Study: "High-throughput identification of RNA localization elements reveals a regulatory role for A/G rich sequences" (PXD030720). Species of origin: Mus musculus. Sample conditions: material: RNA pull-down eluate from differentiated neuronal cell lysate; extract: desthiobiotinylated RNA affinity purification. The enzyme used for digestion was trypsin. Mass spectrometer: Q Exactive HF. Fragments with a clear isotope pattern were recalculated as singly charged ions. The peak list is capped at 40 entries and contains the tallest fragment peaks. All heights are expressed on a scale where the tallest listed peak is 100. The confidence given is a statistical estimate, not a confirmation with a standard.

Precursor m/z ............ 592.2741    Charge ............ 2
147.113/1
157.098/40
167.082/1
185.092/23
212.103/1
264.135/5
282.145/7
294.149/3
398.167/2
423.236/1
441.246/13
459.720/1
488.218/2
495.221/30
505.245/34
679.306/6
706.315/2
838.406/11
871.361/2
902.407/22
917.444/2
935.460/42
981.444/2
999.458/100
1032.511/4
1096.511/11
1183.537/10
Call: SPPPNADPNM[+15.9949]K (confident)
Calculated mass: 1182.5339 Da | Mass error: -0.2 ppm | Intensity explained: 98% | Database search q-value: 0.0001 | Precursor neutral mass: 1182.534 Da
Fragment matches: {"y1": 147.113, "a2": 157.098, "b2-18": 167.082, "b2": 185.092, "int. PN": 212.103, "b3-18": 264.135, "b3": 282.145, "y2": 294.149, "int. PNAD": 398.167, "y4-64": 441.246, "y4-17": 488.218, "int. PPNAD": 495.221, "y4": 505.245, "b7": 679.306, "y8-64": 838.406, "y8": 902.407, "y9-64": 935.460, "y9-18": 981.444, "y9": 999.458, "y10-64": 1032.511, "y10": 1096.511, "parent": 1183.537}